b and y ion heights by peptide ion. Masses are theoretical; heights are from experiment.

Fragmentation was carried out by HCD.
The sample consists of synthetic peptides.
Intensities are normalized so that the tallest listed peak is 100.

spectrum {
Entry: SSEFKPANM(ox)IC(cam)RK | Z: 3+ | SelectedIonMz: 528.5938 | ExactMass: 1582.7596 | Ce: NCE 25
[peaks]
175.071	31 (b2)
304.114	11 (b3)
362.186	6 (y5 2+)
419.207	3 (y6 2+)
451.182	6 (b4)
463.245	14 (y3)
503.252	53 (y8 2+)
504.726	6 (b9 2+)
567.300	33 (y9 2+)
576.329	11 (y4)
640.834	81 (y10 2+)
705.355	100 (y11 2+)
723.364	3 (y5)
748.871	22 (y12 2+)
861.410	3 (b8)
1005.497	11 (y8)
}

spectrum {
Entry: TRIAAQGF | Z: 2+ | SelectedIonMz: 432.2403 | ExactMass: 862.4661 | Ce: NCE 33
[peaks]
166.086	100 (y1)
221.642	1 (b4 2+)
223.108	46 (y2)
257.161	7 (b5 2+)
258.156	3 (b2)
321.190	1 (b6 2+)
349.701	4 (b7 2+)
351.166	1 (y3)
371.240	13 (b3)
442.277	63 (b4)
513.314	80 (b5)
641.373	58 (b6)
698.394	31 (b7)
}

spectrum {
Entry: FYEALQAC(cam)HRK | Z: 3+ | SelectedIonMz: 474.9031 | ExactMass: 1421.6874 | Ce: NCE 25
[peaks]
311.139	9 (b2)
400.203	2 (y6 2+)
440.182	1 (b3)
440.273	1 (y3)
456.745	6 (y7 2+)
492.264	19 (y8 2+)
556.785	100 (y9 2+)
600.303	2 (y4)
638.317	43 (y10 2+)
671.341	4 (y5)
799.399	2 (y6)
}

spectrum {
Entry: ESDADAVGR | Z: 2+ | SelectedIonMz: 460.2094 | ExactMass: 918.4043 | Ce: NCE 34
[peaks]
175.119	40 (y1)
217.082	4 (b2)
232.140	61 (y2)
331.209	40 (y3)
332.109	4 (b3)
402.246	95 (y4)
517.273	100 (y5)
588.310	46 (y6)
703.337	42 (y7)
790.369	11 (y8)
}